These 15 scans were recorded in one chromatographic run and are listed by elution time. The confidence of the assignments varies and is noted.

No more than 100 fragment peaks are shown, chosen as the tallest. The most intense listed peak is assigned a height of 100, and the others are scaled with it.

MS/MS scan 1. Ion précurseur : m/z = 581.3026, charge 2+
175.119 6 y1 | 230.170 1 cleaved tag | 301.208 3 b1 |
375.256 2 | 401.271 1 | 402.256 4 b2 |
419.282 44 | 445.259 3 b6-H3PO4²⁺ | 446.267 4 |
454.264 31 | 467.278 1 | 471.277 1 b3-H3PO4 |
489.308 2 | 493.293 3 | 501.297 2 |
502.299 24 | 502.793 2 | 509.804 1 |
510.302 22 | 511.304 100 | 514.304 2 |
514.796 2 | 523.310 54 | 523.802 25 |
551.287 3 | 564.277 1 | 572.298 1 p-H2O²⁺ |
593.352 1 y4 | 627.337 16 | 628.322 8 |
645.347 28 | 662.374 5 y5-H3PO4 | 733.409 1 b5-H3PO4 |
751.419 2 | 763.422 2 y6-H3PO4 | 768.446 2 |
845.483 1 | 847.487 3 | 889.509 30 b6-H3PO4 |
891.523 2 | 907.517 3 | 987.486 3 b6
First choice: [+229.1629]-ATS[+79.9663]YVRR 90%
Formula: C44[13C]4H82N14[15N]O16P | Precursor mass error: +0.0 ppm | Backbone bonds with an ion: 4 of 6 | Observed mass: 1160.591 Da | Residues the ladder does not order: Y4-R6

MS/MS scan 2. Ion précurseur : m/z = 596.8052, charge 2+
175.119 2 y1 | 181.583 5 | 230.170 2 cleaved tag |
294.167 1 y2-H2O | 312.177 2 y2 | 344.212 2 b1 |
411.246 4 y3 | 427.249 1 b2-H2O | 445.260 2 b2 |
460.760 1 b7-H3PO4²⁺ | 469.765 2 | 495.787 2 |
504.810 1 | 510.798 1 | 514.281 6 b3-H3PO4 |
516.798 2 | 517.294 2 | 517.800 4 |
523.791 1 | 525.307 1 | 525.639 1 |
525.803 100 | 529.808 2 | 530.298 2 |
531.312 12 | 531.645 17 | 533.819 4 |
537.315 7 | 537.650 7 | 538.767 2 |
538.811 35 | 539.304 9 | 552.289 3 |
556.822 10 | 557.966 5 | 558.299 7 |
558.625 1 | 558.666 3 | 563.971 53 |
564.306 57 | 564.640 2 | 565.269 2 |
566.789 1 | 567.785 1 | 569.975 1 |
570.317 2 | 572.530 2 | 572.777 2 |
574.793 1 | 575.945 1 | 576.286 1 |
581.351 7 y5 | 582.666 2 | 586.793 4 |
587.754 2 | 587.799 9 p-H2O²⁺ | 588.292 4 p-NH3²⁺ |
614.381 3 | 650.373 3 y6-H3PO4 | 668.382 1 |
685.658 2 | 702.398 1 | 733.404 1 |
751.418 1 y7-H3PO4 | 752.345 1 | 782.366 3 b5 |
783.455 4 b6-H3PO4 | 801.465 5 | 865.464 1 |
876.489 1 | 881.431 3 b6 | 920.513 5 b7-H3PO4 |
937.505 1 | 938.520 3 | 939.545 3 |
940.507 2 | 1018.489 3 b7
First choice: [+229.1629]-NTS[+79.9663]GLVHR 80%; [+229.1629]-NT[+79.9663]SGLVHR 10%
The site of the modification is ambiguous.
Observed mass: 1191.596 Da

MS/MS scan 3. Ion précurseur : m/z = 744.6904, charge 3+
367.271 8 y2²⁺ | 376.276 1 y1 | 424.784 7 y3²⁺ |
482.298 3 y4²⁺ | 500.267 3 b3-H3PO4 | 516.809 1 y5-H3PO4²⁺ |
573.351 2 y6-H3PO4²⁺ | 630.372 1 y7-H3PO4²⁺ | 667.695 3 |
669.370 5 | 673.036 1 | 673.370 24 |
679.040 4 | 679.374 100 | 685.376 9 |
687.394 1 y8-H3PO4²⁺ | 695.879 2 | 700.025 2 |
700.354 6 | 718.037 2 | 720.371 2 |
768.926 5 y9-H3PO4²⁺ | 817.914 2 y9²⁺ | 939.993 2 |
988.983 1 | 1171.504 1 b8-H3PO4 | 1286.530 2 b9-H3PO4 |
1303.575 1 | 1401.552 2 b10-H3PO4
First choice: [+229.1629]-NSS[+79.9663]YNNLS[+79.9663]DDK[+229.1629]K[+229.1629] 65%; [+229.1629]-NS[+79.9663]SYNNLS[+79.9663]DDK[+229.1629]K[+229.1629] 30%
The site of the modification is ambiguous.
Observed mass: 2231.049 Da

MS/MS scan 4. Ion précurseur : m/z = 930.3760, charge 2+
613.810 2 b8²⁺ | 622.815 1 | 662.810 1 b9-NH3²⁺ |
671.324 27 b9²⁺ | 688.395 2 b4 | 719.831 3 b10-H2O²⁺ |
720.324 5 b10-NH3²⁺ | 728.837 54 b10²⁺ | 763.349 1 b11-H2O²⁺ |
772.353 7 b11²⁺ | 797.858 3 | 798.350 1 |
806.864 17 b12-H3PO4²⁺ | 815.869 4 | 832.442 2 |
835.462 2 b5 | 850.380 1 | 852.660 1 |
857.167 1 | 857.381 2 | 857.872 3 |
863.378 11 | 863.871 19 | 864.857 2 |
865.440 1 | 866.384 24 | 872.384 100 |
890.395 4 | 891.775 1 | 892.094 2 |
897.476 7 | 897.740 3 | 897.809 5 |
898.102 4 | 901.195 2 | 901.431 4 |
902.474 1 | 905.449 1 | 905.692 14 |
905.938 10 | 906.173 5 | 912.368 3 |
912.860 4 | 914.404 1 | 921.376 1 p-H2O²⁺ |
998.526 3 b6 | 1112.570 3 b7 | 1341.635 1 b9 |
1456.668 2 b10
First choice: [+229.1629]-RTSNFYNNDDSS[+79.9663]M 60%; [+229.1629]-RTSNFYNNDDS[+79.9663]SM 35%
The site of the modification is ambiguous.
Observed mass: 1858.737 Da

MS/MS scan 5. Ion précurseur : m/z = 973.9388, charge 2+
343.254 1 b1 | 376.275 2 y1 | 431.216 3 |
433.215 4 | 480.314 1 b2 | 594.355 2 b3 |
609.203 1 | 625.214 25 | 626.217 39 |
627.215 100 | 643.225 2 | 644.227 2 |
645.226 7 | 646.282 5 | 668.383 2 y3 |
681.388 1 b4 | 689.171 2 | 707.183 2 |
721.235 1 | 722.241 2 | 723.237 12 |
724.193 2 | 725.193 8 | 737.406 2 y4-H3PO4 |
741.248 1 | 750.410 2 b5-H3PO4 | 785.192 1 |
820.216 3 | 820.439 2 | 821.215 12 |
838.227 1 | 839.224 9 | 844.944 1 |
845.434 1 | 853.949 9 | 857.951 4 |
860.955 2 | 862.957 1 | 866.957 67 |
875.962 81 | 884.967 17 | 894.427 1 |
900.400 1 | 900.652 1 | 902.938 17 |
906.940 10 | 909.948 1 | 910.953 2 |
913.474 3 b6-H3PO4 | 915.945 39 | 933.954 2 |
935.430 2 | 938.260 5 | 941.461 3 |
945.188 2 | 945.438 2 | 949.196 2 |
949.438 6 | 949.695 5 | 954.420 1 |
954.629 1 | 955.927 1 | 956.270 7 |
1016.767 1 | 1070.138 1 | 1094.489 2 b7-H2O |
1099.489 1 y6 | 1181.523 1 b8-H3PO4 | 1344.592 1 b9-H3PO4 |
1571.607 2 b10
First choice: [+229.1629]-LHNSS[+79.9663]YTS[+79.9663]YEK[+229.1629] 65%; [+229.1629]-LHNSS[+79.9663]YT[+79.9663]SYEK[+229.1629] 15%
The site of the modification is ambiguous.
Observed mass: 1945.863 Da

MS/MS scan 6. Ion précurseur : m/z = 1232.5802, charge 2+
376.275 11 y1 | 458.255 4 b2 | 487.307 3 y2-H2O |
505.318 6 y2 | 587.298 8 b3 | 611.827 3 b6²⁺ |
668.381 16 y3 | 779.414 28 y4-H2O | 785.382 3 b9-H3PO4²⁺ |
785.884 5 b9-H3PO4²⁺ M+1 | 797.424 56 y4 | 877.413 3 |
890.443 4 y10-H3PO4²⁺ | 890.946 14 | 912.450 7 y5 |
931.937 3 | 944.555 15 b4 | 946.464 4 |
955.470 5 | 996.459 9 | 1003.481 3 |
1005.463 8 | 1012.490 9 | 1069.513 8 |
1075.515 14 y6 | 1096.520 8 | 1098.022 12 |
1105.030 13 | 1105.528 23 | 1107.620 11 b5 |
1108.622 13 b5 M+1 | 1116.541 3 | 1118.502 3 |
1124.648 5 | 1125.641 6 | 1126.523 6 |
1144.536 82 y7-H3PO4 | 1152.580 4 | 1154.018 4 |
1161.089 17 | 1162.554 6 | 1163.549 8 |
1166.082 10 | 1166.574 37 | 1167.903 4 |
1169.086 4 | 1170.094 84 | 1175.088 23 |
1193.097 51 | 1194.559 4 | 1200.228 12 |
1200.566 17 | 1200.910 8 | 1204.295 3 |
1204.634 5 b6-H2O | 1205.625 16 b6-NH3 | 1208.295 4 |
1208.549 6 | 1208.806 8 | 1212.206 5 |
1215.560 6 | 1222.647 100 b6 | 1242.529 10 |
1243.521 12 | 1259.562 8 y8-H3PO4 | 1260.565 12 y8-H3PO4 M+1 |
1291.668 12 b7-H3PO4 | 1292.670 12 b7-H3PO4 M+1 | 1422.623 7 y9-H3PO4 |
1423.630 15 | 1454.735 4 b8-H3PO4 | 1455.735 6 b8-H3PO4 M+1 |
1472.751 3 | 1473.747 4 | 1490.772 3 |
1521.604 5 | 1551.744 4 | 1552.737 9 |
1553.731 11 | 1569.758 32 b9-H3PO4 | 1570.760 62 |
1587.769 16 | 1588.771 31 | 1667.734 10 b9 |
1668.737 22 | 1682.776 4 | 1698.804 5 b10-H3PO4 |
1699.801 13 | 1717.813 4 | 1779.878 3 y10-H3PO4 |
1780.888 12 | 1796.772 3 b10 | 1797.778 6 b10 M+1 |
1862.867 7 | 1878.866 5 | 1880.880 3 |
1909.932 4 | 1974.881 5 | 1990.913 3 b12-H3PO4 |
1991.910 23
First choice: [+229.1629]-NNEK[+229.1629]YDS[+79.9663]YDEYEK[+229.1629] 99%
Formula: C97[13C]12H162N20[15N]3O39P | Precursor mass error: +0.3 ppm | Backbone bonds with an ion: 11 of 12 | Observed mass: 2463.146 Da | Residues the ladder does not order: N1-N2

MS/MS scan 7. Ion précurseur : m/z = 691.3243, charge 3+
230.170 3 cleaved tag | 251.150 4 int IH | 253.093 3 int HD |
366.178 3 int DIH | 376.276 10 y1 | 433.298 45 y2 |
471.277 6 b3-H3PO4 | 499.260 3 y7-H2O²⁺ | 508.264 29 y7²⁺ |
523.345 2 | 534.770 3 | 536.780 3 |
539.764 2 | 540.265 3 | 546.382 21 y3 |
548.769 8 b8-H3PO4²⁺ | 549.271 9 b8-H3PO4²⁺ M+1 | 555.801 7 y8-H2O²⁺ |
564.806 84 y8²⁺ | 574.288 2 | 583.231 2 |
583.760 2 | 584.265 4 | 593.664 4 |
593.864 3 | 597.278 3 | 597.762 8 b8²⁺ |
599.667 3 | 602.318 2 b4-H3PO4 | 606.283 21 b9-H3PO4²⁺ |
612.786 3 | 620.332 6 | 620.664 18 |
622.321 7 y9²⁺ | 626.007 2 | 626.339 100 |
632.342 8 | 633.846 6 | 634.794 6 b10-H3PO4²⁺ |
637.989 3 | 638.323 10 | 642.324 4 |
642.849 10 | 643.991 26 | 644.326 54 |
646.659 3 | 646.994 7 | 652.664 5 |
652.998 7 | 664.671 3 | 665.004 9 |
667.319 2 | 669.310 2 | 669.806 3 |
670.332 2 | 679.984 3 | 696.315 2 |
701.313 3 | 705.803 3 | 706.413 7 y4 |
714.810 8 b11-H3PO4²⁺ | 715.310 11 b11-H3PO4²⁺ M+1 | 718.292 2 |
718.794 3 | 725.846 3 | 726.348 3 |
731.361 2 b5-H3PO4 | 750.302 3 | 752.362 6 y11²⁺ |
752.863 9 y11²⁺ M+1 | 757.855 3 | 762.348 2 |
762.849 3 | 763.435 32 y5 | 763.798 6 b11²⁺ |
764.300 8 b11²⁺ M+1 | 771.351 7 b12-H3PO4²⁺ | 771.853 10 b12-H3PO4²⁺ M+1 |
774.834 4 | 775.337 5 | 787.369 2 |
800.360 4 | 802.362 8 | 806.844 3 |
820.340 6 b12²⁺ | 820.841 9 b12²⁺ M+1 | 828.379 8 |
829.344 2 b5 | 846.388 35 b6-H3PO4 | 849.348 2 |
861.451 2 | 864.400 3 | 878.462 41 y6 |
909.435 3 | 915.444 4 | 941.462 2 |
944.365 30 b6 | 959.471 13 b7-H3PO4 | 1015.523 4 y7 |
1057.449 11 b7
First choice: [+229.1629]-ATS[+79.9663]MEDIHDGC[+57.0215]IGK[+229.1629] 85%; [+229.1629]-AT[+79.9663]SMEDIHDGC[+57.0215]IGK[+229.1629] 15%
The site of the modification is ambiguous.
Formula: C77[13C]8H141N20[15N]2O31PS2 | Precursor mass error: -0.5 ppm | Backbone bonds with an ion: 10 of 13 | Observed mass: 2070.951 Da | Residues the ladder does not order: A1-S3, M4-E5

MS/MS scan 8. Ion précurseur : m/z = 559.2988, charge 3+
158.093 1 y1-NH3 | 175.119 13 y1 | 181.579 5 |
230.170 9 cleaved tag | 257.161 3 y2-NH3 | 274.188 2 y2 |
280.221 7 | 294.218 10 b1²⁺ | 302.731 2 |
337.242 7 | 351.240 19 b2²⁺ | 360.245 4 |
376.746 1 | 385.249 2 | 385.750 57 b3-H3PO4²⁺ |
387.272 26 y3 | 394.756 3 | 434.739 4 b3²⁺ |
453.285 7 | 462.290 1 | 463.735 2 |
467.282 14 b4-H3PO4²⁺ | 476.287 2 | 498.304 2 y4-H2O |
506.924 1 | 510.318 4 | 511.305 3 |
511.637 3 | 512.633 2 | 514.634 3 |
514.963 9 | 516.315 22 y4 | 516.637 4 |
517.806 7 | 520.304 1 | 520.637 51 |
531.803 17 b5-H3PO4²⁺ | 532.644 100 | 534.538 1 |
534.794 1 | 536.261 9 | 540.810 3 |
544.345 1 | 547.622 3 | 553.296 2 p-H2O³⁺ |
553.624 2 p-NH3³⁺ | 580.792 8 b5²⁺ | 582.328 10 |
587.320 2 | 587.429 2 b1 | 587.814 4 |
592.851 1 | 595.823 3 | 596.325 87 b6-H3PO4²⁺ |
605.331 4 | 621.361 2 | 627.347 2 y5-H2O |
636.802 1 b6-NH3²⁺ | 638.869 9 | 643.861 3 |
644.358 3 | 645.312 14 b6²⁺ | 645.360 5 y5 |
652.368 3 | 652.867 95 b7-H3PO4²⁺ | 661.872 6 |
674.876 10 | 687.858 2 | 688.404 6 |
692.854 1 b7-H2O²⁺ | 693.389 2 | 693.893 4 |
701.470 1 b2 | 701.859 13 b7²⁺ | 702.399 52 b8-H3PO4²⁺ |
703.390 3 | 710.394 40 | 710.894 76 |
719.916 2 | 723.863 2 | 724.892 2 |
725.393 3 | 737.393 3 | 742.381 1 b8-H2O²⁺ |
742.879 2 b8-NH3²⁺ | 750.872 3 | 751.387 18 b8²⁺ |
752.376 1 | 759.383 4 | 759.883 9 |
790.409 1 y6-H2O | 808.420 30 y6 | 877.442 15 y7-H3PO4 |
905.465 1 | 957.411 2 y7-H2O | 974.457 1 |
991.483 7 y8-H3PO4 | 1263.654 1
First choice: [+229.1629]-K[+229.1629]NS[+79.9663]YEELVR 99%
Formula: C65[13C]8H121N16[15N]2O24P | Precursor mass error: -0.1 ppm | Backbone bonds with an ion: 8 of 8 | Observed mass: 1674.875 Da | Residues the ladder does not order: none

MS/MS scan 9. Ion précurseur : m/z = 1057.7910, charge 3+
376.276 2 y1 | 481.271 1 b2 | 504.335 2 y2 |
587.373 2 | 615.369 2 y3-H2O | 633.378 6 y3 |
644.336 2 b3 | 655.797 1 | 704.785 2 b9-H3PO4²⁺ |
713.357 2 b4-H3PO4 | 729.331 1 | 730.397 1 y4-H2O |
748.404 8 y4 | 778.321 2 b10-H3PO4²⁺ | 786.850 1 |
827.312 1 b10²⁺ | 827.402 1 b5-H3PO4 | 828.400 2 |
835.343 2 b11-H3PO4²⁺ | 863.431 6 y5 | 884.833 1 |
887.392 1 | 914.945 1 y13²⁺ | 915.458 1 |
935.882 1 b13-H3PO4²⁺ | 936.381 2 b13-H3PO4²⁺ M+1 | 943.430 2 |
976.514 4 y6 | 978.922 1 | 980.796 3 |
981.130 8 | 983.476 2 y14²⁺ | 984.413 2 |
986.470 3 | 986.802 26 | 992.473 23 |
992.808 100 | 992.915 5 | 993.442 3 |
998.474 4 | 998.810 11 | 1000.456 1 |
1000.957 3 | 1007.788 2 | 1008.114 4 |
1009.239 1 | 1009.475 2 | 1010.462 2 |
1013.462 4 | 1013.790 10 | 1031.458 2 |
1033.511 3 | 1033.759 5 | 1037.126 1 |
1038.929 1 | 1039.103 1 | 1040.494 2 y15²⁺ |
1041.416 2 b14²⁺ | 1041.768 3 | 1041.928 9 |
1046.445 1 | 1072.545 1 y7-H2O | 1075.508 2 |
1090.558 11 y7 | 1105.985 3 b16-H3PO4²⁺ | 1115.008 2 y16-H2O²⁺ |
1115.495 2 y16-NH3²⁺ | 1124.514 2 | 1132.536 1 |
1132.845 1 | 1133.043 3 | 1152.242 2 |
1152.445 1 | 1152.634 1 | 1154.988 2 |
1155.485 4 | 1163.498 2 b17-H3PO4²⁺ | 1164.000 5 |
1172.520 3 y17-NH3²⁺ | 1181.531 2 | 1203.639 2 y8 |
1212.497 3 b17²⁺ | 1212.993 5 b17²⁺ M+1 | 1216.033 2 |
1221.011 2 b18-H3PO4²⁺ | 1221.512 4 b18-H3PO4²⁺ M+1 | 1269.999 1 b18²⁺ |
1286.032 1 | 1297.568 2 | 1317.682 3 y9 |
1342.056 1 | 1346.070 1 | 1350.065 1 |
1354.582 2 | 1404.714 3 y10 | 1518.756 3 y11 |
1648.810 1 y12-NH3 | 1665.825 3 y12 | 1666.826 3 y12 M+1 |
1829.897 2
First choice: [+229.1629]-HNYS[+79.9663]NS[+79.9663]NHYFNSNINLDDEQK[+229.1629] 98%
Formula: C124[13C]8H195N35[15N]2O50P2 | Precursor mass error: -0.8 ppm | Backbone bonds with an ion: 17 of 20 | Observed mass: 3170.351 Da | Residues the ladder does not order: H1-N2, S4-S6

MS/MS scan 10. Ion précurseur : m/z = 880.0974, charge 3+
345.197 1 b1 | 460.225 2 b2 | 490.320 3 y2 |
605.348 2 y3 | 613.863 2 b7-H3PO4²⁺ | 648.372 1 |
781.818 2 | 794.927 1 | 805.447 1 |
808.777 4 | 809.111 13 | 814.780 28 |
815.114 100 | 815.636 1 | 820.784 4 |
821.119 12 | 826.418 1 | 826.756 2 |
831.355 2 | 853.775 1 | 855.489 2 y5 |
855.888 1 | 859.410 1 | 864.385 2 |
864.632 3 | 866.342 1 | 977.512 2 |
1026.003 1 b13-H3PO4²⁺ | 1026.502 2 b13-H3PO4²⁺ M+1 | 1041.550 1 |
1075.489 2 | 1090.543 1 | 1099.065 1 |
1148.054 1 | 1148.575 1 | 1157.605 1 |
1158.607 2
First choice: [+229.1629]-DDIIK[+229.1629]NS[+79.9663]S[+79.9663]YEHIDNK[+229.1629] 80%; [+229.1629]-DDIIK[+229.1629]NS[+79.9663]SY[+79.9663]EHIDNK[+229.1629] 5%
The site of the modification is ambiguous.
Observed mass: 2637.270 Da

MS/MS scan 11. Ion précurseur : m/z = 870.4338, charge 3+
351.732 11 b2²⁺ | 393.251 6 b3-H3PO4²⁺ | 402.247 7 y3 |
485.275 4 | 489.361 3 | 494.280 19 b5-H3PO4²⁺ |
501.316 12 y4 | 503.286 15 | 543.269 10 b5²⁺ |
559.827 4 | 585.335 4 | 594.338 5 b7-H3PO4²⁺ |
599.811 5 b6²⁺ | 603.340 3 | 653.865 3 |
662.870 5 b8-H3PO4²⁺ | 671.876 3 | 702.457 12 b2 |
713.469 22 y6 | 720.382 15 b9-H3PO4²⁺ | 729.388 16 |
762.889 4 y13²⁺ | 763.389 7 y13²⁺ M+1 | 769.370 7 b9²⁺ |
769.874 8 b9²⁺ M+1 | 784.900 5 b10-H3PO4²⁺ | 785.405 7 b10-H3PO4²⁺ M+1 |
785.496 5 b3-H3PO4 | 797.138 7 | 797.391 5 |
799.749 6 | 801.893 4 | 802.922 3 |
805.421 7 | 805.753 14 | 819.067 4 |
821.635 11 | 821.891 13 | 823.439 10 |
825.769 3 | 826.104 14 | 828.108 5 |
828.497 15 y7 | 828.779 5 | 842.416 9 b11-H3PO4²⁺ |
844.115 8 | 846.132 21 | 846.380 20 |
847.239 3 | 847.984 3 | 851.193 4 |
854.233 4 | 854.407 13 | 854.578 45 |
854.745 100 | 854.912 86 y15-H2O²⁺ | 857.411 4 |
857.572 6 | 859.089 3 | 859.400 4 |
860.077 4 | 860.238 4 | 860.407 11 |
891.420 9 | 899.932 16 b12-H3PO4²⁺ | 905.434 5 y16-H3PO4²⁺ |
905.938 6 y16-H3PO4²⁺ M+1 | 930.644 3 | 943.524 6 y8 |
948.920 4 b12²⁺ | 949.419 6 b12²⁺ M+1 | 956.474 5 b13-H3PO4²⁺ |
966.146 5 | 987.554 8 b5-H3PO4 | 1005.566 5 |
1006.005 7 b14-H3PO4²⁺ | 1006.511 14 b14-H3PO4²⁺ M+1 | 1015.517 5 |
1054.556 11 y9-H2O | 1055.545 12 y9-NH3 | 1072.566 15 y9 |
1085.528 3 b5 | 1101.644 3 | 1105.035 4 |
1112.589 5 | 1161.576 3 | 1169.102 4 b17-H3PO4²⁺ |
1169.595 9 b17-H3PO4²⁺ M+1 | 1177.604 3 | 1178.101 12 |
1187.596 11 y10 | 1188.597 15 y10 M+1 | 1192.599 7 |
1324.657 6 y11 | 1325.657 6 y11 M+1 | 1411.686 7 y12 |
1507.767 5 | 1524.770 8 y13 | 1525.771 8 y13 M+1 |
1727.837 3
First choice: [+229.1629]-K[+229.1629]DT[+79.9663]SDISHDEDDLVVINR 90%; [+229.1629]-K[+229.1629]DTS[+79.9663]DISHDEDDLVVINR 10%
The site of the modification is ambiguous.
Formula: C101[13C]8H180N27[15N]2O42P | Precursor mass error: +0.3 ppm | Backbone bonds with an ion: 11 of 17 | Observed mass: 2608.280 Da | Residues the ladder does not order: K1-D2, T3-D5, L13-V14, I16-R18

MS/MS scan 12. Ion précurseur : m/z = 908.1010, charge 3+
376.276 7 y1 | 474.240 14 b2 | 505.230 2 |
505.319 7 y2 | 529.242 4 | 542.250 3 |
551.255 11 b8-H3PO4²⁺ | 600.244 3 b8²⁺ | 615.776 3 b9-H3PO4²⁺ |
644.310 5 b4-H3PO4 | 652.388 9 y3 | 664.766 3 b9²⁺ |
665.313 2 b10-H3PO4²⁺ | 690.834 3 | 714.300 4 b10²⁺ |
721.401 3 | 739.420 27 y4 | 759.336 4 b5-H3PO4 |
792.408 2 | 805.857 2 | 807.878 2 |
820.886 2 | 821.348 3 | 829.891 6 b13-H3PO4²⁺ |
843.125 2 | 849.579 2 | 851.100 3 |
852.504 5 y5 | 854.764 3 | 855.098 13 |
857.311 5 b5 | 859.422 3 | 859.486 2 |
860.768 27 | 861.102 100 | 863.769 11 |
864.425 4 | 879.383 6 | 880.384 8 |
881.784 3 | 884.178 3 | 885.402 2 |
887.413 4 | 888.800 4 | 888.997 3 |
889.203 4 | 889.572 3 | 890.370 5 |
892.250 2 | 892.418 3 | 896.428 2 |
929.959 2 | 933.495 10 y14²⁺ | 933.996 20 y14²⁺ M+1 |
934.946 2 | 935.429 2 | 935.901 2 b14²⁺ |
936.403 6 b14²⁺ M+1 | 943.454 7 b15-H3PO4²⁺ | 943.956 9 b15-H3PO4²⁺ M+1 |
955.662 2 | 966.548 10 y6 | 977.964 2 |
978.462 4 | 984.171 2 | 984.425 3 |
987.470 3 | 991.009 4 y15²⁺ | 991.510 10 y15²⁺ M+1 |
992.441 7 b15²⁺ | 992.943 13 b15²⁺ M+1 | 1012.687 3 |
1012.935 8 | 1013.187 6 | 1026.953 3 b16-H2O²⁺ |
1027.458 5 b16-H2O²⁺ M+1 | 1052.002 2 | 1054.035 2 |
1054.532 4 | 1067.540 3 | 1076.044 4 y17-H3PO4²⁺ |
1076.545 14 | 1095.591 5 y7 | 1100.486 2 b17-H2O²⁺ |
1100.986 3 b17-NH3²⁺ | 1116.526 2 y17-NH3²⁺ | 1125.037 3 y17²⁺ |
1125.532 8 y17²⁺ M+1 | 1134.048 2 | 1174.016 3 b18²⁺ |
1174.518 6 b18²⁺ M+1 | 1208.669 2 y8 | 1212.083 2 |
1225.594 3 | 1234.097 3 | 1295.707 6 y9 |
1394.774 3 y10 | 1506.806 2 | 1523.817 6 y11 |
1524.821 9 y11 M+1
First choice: [+229.1629]-EDTS[+79.9663]DRADEVSLENLSFEK[+229.1629] 80%; [+229.1629]-EDT[+79.9663]SDRADEVSLENLSFEK[+229.1629] 20%
The site of the modification is ambiguous.
Observed mass: 2721.281 Da

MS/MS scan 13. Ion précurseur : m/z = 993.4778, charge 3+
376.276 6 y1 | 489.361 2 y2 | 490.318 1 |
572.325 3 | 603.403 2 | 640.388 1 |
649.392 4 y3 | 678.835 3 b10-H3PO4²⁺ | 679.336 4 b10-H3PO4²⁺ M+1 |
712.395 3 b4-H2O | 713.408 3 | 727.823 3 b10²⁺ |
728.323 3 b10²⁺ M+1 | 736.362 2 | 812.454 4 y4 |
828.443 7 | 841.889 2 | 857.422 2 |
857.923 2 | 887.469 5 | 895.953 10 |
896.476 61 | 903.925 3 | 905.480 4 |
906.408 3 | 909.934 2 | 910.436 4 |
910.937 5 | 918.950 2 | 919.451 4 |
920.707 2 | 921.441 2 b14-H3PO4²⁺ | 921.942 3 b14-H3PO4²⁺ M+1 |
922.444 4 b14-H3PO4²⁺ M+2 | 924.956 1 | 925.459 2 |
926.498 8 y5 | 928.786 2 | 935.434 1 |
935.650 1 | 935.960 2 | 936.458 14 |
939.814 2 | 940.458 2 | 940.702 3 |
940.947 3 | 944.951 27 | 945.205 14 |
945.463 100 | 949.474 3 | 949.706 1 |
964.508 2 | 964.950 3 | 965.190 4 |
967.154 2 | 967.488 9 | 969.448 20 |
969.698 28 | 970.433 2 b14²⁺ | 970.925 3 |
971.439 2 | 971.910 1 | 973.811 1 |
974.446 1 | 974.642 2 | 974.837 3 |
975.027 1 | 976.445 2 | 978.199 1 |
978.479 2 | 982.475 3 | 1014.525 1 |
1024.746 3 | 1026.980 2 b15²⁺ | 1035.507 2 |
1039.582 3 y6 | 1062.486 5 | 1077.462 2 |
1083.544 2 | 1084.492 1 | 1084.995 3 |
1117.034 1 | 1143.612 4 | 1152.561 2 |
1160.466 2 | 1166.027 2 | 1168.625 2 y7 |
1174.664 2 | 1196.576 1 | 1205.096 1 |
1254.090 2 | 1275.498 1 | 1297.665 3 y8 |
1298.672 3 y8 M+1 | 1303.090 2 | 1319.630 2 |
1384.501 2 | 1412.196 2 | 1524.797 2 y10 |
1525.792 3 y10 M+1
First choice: [+229.1629]-ERQSGET[+79.9663]LEDNIEEINYC[+57.0215]IK[+229.1629] 65%; [+229.1629]-ERQS[+79.9663]GETLEDNIEEINYC[+57.0215]IK[+229.1629] 25%
The site of the modification is ambiguous.
Observed mass: 2977.412 Da

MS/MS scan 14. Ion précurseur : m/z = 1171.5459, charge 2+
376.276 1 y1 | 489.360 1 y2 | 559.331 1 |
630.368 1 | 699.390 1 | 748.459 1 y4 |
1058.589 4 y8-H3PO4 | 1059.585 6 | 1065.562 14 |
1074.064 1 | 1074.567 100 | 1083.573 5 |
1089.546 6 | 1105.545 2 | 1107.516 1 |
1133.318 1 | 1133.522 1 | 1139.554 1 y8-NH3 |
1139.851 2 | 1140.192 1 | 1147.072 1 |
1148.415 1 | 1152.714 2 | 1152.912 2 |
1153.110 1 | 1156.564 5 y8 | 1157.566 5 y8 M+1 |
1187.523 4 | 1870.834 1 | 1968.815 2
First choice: [+229.1629]-SIQAS[+79.9663]NFEPSGS[+79.9663]MQLK[+229.1629] 30%; [+229.1629]-S[+79.9663]IQASNFEPSGS[+79.9663]MQLK[+229.1629] 20%; [+229.1629]-SIQAS[+79.9663]NFEPS[+79.9663]GSMQLK[+229.1629] 20%; [+229.1629]-S[+79.9663]IQASNFEPS[+79.9663]GSMQLK[+229.1629] 15%
The site of the modification is ambiguous.
Observed mass: 2341.077 Da

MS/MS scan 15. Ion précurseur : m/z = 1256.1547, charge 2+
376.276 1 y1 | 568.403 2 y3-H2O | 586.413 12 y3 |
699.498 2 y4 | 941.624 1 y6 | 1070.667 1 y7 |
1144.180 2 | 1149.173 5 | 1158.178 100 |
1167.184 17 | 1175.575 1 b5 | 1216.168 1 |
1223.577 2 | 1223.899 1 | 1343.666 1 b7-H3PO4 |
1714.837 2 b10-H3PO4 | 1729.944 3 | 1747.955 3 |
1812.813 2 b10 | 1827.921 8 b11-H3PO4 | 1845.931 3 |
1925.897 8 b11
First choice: [+229.1629]-EYS[+79.9663]EK[+229.1629]S[+79.9663]VEEIIPIK[+229.1629] 80%; [+229.1629]-EY[+79.9663]SEK[+229.1629]S[+79.9663]VEEIIPIK[+229.1629] 10%
The site of the modification is ambiguous.
Observed mass: 2510.295 Da

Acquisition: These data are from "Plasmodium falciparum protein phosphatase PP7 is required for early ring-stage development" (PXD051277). Species of origin: Plasmodium falciparum 3D7. Sample conditions: strain: 3D7 DiCre PP7-HA:loxP; material: schizonts (saponin-lysed parasite pellet); medium: RPMI 1640 with Albumax II in human erythrocytes; extract: SMOAC phosphopeptide enrichment, basic reversed-phase fractionation; tmt channels: vehicle (DMSO) vs rapamycin-induced PP7 disruption, 5 each; fraction: fraction 4. The peptides result from digestion with trypsin. Instrument: Orbitrap Eclipse, CID.